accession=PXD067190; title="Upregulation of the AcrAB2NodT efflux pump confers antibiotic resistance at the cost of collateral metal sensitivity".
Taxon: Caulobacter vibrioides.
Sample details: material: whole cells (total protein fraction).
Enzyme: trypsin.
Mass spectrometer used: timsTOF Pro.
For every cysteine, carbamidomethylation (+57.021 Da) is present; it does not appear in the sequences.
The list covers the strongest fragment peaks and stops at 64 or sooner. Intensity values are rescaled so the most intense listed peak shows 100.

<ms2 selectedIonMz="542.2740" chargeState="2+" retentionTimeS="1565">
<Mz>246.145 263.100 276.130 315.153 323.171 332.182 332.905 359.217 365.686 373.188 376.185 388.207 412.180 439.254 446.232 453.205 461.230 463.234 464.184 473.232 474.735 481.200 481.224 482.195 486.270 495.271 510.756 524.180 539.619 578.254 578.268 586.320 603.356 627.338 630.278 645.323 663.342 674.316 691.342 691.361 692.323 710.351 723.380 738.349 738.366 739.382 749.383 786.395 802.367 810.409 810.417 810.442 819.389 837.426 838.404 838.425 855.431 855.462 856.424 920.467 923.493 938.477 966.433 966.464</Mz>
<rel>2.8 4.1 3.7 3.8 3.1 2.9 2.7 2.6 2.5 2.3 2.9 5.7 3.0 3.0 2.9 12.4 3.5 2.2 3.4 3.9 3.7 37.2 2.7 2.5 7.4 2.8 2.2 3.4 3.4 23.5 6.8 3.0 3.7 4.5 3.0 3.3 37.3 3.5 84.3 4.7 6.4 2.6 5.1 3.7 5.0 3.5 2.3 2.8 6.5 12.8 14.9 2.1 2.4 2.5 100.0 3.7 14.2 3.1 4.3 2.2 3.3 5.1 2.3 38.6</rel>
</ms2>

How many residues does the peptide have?
The peptide is 9 residues long.

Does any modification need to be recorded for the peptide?
No, none to report.

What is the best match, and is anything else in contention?
DLDHPIFQV (99%)

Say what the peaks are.
y2 at 246.145, y5 at 603.356, y7 at 855.431, b4 at 481.200, b5 at 578.254, b6 at 691.342, b7 at 838.404, b8 at 966.464, y3-NH3 at 376.185, y5-NH3 at 586.320, y6-NH3 at 723.380, y7-H2O at 837.426, b8-H2O++ at 474.735, a4 at 453.205, a6 at 663.342, a7 at 810.409, PIFQ internal at 486.270, HPIF internal at 495.271

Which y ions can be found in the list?
y2, y5 and y7.

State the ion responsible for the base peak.
What appears at m/z 838.404 is b7, namely the first 7 residues (DLDHPIF), charge 1+.